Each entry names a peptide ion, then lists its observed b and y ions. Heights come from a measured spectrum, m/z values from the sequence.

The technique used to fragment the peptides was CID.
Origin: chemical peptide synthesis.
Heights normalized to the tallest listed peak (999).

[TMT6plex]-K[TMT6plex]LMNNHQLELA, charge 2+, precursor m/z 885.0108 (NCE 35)
530.32 30 b5(2+)
587.43 70 b1
598.85 170 b6(2+)
662.88 589 b7(2+)
700.51 40 b2
710.38 80 y6
719.42 430 b8(2+)
783.94 999 b9(2+)
824.43 20 y7
831.55 160 b3
840.49 749 b10(2+)
938.47 10 y8
945.60 30 b4
1059.64 70 b5
1069.51 20 y9
1182.59 20 y10
1196.70 90 b6
1324.76 10 b7

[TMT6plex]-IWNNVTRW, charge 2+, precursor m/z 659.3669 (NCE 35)
343.25 457 b1
361.20 29 y2
462.25 86 y3
529.33 171 b2
557.32 542 b7(2+)
561.31 86 y4
643.38 143 b3
675.36 86 y5
757.42 342 b4
789.40 285 y6
856.49 428 b5
957.54 285 b6
975.48 999 y7

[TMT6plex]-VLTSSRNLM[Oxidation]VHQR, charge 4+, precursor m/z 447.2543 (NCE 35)
175.12 110 y1
220.62 210 y3(2+)
229.45 10 y5(3+)
267.15 30 y6(3+)
270.16 100 y4(2+)
303.18 460 y2
305.16 20 y7(3+)
329.24 290 b1
343.67 50 y5(2+)
357.19 20 y8(3+)
386.20 80 y9(3+)
400.22 50 y6(2+)
415.22 250 y10(3+)
437.27 280 b6(2+)
440.24 729 y3
442.32 150 b2
457.24 60 y7(2+)
486.59 380 y12(3+)
494.29 569 b7(2+)
495.28 270 b11(3+)
535.29 70 y8(2+)
537.97 270 b12(3+)
539.30 509 y4
543.37 270 b3
550.83 999 b8(2+)
578.80 180 y9(2+)
622.32 410 y10(2+)
624.35 649 b9(2+)
630.40 40 b4
672.84 140 y11(2+)
673.89 290 b10(2+)
686.34 20 y5
717.43 10 b5
729.39 90 y12(2+)
742.42 30 b11(2+)

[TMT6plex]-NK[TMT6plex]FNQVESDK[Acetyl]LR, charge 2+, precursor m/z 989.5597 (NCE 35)
288.20 10 y2
344.21 40 b1
458.31 959 y3
573.34 70 y4
595.36 80 b6(2+)
660.37 689 y5
701.47 180 b2
703.40 50 b8(2+)
760.91 430 b9(2+)
789.41 190 y6
817.96 220 y11(2+)
845.96 519 b10(2+)
848.54 180 b3
888.48 220 y7
902.50 360 b11(2+)
962.58 240 b4
1016.54 90 y8
1090.64 270 b5
1130.58 220 y9
1189.71 200 b6
1277.65 320 y10
1318.75 589 b7
1405.78 60 b8
1520.81 999 b9
1634.91 70 y11
1690.92 70 b10
1804.00 260 b11

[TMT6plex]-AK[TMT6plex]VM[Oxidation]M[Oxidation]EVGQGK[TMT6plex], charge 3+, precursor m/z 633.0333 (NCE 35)
433.30 55 y2
561.36 28 y3
590.83 999 b6(2+)
618.38 111 y4
640.36 28 b7(2+)
668.87 28 b8(2+)
717.45 28 y5